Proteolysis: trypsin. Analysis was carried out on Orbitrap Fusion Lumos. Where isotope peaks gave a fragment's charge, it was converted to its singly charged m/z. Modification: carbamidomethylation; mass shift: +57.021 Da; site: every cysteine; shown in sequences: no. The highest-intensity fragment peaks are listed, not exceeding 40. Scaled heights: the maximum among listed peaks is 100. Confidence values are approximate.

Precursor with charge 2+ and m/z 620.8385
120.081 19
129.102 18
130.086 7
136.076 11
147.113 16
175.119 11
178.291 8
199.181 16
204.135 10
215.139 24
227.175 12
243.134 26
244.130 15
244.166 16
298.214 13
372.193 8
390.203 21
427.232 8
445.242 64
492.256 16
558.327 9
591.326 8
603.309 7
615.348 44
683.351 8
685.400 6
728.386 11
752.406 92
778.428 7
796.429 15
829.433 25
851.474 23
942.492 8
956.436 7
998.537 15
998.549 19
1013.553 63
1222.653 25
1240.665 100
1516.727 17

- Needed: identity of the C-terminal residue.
  Lysine, K.

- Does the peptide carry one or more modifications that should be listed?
  Nope.

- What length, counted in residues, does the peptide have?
  A total of 12 residues.

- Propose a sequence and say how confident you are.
  ELFVHGLPGSGK
Match confidence: very strong

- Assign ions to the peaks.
  p: 1240.665
y8: 752.406
y5: 445.242
y7: 615.348
b2: 243.134
a2: 215.139
y9: 851.474
b3: 390.203
imm. F: 120.081
y1-H2O: 129.102
y1: 147.113
b7: 796.429
y10: 998.537
y2: 204.135
y6: 558.327
b6: 683.351
y5-H2O: 427.232
b3-H2O: 372.193
b7-H2O: 778.428
y1-NH3: 130.086